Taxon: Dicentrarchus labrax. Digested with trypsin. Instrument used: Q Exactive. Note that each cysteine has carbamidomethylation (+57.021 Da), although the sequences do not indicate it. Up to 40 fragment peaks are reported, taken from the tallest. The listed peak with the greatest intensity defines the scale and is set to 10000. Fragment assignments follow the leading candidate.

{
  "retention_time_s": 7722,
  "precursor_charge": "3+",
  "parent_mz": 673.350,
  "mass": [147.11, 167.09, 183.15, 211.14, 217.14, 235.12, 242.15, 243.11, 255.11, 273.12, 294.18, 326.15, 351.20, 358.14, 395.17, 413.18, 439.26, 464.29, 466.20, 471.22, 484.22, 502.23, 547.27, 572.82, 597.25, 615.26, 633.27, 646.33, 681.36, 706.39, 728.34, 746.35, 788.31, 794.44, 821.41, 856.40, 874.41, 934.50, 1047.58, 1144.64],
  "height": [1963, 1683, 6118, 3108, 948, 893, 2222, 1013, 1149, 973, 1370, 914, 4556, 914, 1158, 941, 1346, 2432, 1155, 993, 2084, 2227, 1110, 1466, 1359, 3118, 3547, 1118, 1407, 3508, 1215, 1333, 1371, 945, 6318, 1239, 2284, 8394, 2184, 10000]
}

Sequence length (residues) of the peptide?
20 residues in total.

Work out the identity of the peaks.
147.11 is y1, 294.18 is y2, 351.20 is y3, 464.29 is y4, 706.39 is y6, 821.41 is y7, 934.50 is y8, 1047.58 is y9, 1144.64 is y10, 572.82 is y10++, 273.12 is b4, 502.23 is b7, 633.27 is b8, 746.35 is b9, 874.41 is b10, 255.11 is b4-H2O, 326.15 is b5-H2O, 413.18 is b6-H2O, 484.22 is b7-H2O, 615.26 is b8-H2O, 728.34 is b9-H2O, 856.40 is b10-H2O, 183.15 is int. PL-CO, 211.14 is int. PL, 242.15 is int. LQ, 243.11 is int. NQ, 358.14 is int. DNQ, 439.26 is int. PLLD, 471.22 is int. LDNQ, 681.36 is int. PLLDNQ

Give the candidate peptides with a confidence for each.
AGGSASAMLQPLLDNQIGFK (confidence 0.99)

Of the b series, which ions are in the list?
b4, b7, b8, b9 and b10.

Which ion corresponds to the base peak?
m/z 1144.64 is due to y10, that is, the last 10 residues (PLLDNQIGFK), charge 1+.